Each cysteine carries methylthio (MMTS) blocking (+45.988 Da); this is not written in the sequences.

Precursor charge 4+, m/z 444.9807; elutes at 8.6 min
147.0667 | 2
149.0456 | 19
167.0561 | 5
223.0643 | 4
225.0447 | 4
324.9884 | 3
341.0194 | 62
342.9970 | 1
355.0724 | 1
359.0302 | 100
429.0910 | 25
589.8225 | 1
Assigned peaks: 589.82: y11++
Leading candidate: ANTGPSATATTHGHINVK (prob. 0.60)

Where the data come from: The sample was taken from Saccharomyces cerevisiae. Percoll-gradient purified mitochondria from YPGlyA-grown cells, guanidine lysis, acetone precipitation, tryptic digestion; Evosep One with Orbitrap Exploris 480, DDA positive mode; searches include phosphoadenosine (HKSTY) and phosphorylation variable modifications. Sample details: material: mitochondria; method: Orbitrap Exploris 480, DDA positive mode. Digestion protease: trypsin.